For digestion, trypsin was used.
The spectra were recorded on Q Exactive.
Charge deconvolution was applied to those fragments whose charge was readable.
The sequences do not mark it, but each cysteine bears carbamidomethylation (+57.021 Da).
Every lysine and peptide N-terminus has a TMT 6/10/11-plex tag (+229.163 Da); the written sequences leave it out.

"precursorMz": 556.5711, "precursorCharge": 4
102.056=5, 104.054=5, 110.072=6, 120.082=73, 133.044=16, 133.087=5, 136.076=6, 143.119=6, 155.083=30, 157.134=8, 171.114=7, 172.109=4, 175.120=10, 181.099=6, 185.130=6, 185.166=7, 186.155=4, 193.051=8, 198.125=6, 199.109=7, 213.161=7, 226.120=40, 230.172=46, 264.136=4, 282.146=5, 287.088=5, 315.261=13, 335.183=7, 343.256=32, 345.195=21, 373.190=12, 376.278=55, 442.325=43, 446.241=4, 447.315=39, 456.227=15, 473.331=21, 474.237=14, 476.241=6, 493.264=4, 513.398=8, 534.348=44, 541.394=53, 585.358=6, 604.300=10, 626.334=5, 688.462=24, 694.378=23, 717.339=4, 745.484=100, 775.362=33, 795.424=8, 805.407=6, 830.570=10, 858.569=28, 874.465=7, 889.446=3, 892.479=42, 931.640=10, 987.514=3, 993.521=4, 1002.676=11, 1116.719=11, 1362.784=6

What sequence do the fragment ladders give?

Precursor m/z 556.5711 at 4+ works out to 2222.255 Da neutral mass.

The y-ion series, read from the C-terminus, with a start of 19.018 (water plus a proton):
y1 376.278: +357.260 = K(+229.16)
y2 447.315: +71.037 = A
y3 534.348: +87.033 = S
y4 694.378: +160.030 = C(+57.02)
y5 795.424: +101.046 = T
y6 892.479: +97.055 = P
y7 993.521: +101.042 = T
Last y -> MH+ (whole peptide): 1229.74 = unidentified residues

For the b series, read from the N-terminus and start from a proton (1.007):
b1 343.256: +342.249 = L/I with the terminal +229.16
b2 442.325: +99.069 = V
b3 541.394: +99.069 = V
b4 688.462: +147.068 = F
b5 745.484: +57.022 = G
b6 858.569: +113.085 = L/I

From b 858.569, y 993.521 and the neutral mass: 372.18 = unidentified residues

These steps get as far as LVVFGL[372.18]TPTCSAK, leaving the gaps open. I and L are not distinguished.

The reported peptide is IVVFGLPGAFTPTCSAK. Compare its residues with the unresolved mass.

Gap 372.18 -> PGAF (372.180)
Calculated mass 2222.254 Da; observed 2222.255 Da.

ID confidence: confident
Fragment ions: 745.484: b5+; 120.082: imm F; 376.278: y1+; 541.394: b3+; 230.172: intact tag; 534.348: y3+; 442.325: b2+; 892.479: y6+; 226.120: internal PGA; 447.315: y2+; 343.256: b1+; 155.083: internal PG; 858.569: b6+; 688.462: b4+; 694.378: y4+; 133.044: imm C(cam); 474.237: internal PGAFT; 315.261: a1+; 373.190: internal PGAF; 830.570: a6+; 795.424: y5+; 513.398: a3+; 874.465: y6-H2O+; 171.114: internal GL; 199.109: internal TP; 143.119: internal GL-CO; 181.099: internal TP-H2O; 993.521: y7+; 446.241: y15++++